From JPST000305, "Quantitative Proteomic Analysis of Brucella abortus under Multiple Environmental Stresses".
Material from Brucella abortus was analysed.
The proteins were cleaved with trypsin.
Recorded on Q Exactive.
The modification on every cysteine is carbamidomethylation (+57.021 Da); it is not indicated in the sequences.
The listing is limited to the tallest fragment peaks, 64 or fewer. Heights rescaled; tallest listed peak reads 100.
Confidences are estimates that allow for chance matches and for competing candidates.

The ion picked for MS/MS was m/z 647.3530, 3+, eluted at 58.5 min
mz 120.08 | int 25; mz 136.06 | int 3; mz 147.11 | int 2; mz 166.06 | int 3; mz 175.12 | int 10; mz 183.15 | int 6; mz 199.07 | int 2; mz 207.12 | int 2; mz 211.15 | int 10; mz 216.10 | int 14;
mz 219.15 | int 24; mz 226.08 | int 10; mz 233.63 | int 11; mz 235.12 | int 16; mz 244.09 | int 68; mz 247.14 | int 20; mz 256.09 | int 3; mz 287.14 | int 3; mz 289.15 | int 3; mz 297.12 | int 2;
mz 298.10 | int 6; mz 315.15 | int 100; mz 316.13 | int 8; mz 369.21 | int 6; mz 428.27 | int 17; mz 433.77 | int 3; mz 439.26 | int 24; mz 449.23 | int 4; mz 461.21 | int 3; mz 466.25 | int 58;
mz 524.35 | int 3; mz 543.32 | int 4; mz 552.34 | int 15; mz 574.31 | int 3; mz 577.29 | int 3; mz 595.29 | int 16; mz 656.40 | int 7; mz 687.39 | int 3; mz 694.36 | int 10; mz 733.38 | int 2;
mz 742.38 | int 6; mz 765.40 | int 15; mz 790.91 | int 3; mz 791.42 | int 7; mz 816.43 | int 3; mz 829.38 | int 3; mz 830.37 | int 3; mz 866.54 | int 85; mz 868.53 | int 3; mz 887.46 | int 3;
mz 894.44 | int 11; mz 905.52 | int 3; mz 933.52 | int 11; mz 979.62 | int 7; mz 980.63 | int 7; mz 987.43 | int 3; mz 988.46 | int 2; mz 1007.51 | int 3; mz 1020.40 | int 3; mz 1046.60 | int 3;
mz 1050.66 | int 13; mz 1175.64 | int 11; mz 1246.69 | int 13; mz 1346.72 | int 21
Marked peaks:
m/z 175.12: y1
m/z 369.21: y3
m/z 466.25: y4
m/z 233.63: y4++
m/z 595.29: y5
m/z 694.36: y6
m/z 765.40: y7
m/z 894.44: y8
m/z 1007.51: y9
m/z 1346.72: y12
m/z 742.38: y13++
m/z 790.91: y14++
m/z 247.14: b2
m/z 933.52: b8
m/z 1046.60: b9
m/z 1175.64: b10
m/z 1246.69: b11
m/z 449.23: y4-NH3
m/z 577.29: y5-H2O
m/z 289.15: y5-H2O++
m/z 733.38: y13-H2O++
m/z 219.15: a2
m/z 461.21: int(PHPE)
m/z 687.39: int(PHPEIL)
m/z 120.08: imm F
Proposed peptides:
#1 VFLPHPEILEAVEPGHR [99%]
PTMs: none
Molecular formula: C90H138N24O24
Calculated mass: 1939.0316 Da
Precursor error: +2.9 ppm
Explained intensity: 38%
Bonds covered: 12 of 16
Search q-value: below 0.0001
From protein: Pyruvate kinase (pyk, Q57BD3)
Position in protein: 107-123
Measured neutral mass: 1939.037 Da
Order not shown by the fragments: V1-F2, P6-I8, G15-H16
Likely also present: NEALPIIDLPAK, charge 2, m/z 647.38; its peaks: y1 147.11, b2 244.09, y5 543.32, y6 656.40, y8 866.54, y9 979.62, y10 1050.66